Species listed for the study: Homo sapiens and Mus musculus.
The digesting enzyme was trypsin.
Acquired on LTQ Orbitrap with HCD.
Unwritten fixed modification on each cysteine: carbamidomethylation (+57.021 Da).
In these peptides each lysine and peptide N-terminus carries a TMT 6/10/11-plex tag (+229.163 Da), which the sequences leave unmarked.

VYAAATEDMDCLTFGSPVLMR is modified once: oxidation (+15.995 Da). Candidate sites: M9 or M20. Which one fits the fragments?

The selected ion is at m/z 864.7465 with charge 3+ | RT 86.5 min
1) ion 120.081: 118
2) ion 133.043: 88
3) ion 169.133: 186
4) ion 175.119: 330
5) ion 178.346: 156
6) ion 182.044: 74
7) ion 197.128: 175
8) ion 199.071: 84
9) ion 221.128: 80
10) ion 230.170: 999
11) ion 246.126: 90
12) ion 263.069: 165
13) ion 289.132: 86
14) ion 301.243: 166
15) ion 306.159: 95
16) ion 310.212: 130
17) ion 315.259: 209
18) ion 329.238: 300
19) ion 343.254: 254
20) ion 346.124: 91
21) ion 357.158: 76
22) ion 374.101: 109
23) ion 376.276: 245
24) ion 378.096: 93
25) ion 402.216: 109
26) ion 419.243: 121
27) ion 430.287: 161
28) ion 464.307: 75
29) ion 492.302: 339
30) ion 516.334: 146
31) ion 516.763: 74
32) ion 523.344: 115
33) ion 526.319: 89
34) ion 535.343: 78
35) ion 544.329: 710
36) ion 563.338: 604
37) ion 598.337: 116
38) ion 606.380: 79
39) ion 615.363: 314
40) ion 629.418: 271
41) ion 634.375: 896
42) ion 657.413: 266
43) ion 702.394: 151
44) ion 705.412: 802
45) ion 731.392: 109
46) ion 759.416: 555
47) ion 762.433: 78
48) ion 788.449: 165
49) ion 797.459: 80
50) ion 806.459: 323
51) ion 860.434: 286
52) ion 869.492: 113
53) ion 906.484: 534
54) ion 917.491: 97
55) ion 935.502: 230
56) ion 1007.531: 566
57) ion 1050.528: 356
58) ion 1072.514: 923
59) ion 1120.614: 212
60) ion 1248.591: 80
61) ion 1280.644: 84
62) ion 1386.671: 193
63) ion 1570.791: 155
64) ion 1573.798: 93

site: M9 | peptide: VYAAATEDM(ox)DCLTFGSPVLMR. The site that agrees with y7 at 759.416, y8 at 906.484 and y9 at 1007.531 is M9 and not M20.

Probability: 99%
Annotation:
175.119 → y1
306.159 → y2
419.243 → y3
615.363 → y5
702.394 → y6
759.416 → y7
906.484 → y8
1007.531 → y9
1120.614 → y10
1280.644 → y11
329.238 → b1
492.302 → b2
563.338 → b3
634.375 → b4
705.412 → b5
806.459 → b6
935.502 → b7
1050.528 → b8
289.132 → y2-NH3
402.216 → y3-NH3
598.337 → y5-NH3
788.449 → b6-H2O
917.491 → b7-H2O
1248.591 → b10-CH4SO
301.243 → a1
464.307 → a2
535.343 → a3
606.380 → a4
169.133 → internal PV-CO
197.128 → internal PV
263.069 → internal DM(ox)
310.212 → internal PVL
346.124 → internal TED
378.096 → internal DM(ox)D
120.081 → immonium F
133.043 → immonium C(cam)
230.170 → tag ion